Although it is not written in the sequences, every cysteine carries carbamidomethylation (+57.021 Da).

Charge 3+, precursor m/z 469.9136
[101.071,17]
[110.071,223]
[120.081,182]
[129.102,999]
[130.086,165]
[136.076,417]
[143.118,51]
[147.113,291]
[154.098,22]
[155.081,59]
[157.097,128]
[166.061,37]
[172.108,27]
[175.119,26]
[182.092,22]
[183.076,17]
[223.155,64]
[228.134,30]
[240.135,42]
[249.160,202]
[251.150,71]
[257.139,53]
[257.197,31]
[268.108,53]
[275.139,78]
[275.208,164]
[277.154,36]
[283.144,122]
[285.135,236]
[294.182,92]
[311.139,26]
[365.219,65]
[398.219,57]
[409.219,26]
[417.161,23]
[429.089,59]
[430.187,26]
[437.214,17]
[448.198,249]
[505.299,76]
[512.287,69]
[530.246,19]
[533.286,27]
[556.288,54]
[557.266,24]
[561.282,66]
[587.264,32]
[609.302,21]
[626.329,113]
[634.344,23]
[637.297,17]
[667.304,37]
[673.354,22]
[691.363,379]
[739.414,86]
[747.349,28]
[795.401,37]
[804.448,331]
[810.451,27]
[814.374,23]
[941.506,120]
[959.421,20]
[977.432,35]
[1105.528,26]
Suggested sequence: (carb)-LYFHIGETEKK
Certainty: 99%
PTMs: carbamylation on the N-terminus
Calculated monoisotopic mass: 1406.7194 Da
Precursor mass error: -0.3 ppm
From protein: Transmembrane emp24 domain-containing protein 9 (TMED9, Q9BVK6)
Residues: 38-48
Measured neutral mass: 1406.719 Da
Residues the ladder does not order: Y2-F3, T8-E9
Fragment annotation:
110.071 imm(H)
120.081 imm(F)
129.102 a1
130.086 y1-NH3
136.076 imm(Y)
147.113 y1
157.097 b1
223.155 internal HI-CO
251.150 internal HI
257.139 internal FH-CO
257.197 y2-H2O
275.208 y2
283.144 internal YF-CO
285.135 internal FH
311.139 internal YF
398.219 internal FHI
417.161 internal GETE
437.214 internal HIGE
448.198 internal YFH
505.299 y4
561.282 internal YFHI
626.329 y10++
634.344 y5
673.354 y6-H2O
691.363 y6
804.448 y7
941.506 y8

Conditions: Sample source (organism): Homo sapiens. The sample: clinical group: histologically normal; time: adult; material: monocytes; extract: SDS-PAGE gel protein fractionation; method: gel fractionation, LTQ Orbitrap Velos; fraction: 11. How were the ions fragmented? By HCD.